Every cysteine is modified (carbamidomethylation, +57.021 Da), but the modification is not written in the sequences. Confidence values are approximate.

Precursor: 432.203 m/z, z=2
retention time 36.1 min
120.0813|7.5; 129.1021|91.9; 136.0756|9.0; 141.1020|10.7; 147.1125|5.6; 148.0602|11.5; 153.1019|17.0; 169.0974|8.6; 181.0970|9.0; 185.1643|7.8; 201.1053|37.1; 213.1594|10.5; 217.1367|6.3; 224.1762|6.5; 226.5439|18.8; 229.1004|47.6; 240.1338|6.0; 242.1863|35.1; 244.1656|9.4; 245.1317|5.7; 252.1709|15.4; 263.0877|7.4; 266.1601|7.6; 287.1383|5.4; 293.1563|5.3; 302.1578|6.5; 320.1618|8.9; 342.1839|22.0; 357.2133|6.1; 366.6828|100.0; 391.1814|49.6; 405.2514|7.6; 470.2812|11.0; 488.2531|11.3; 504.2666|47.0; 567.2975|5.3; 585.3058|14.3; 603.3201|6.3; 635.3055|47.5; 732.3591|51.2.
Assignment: MPMLKDE
Assignment confidence: 99%
PTMs: none
Chemical formula: C36H62N8O12S2
Calculated monoisotopic mass: 862.3929 Da
Share of listed intensity explained: 64%
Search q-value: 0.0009
Protein match: Urocanate hydratase (hutU, H9UEG2)
Location: 545-551
Protein's organism: Fervidobacterium pennivorans
Residues the ladder does not order: none
Matched peaks: 366.6828 (y6^2), 732.3591 (y6), 391.1814 (y3), 229.1004 (b2), 635.3055 (y5), 504.2666 (y4), 201.1053 (a2), 242.1863 (LK internal), 342.1839 (PML internal), 585.3058 (PMLKD internal), 148.0602 (y1), 488.2531 (MLKD internal), 470.2812 (PMLK internal), 263.0877 (y2), 217.1367 (ML-CO internal), 357.2133 (LKD internal), 245.1317 (ML internal)

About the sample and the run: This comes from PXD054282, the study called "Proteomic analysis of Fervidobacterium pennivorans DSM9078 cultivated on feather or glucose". The sample under study is from Fervidobacterium pennivorans DSM 9078. Sample conditions: strain: DSM 9078; genome: CP003260. Proteolysis: trypsin. Tandem mass spectra were obtained on Orbitrap Exploris 480.